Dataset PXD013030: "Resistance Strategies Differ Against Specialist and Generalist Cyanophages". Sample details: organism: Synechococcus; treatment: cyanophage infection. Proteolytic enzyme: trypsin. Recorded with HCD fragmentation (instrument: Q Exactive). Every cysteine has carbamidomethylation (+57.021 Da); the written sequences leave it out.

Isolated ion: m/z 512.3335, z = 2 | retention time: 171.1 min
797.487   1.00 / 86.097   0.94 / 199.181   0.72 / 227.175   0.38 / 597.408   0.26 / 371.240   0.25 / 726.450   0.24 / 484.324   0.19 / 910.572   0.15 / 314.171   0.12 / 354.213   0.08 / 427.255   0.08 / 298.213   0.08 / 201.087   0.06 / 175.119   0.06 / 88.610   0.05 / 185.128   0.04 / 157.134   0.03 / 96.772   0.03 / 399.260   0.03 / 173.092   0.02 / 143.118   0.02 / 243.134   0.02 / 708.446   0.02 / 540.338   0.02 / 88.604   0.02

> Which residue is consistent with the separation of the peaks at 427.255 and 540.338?
A difference of 113.083 is observed; it matches leucine or isoleucine (L/I), residue mass 113.084.

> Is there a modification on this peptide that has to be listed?
No, nothing to report.

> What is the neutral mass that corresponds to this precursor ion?
Neutral mass: 1022.652 Da; formula: (m/z − 1.00728) × 2.

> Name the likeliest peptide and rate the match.
ILAELIPVR (0.99)

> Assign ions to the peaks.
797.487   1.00 y7 / 86.097   0.94 imm(L/I) / 199.181   0.72 a2 / 227.175   0.38 b2 / 597.408   0.26 y5 / 371.240   0.25 y3 / 726.450   0.24 y6 / 484.324   0.19 y4 / 910.572   0.15 y8 / 314.171   0.12 int(LAE) / 354.213   0.08 y3-NH3 / 427.255   0.08 b4 / 298.213   0.08 b3 / 201.087   0.06 int(AE) / 175.119   0.06 y1 / 88.610   0.05 ? / 185.128   0.04 int(LA) / 157.134   0.03 int(LA-CO) / 96.772   0.03 ? / 399.260   0.03 a4 / 173.092   0.02 int(AE-CO) / 143.118   0.02 ? / 243.134   0.02 int(EL) / 708.446   0.02 y6-H2O / 540.338   0.02 b5 / 88.604   0.02 ?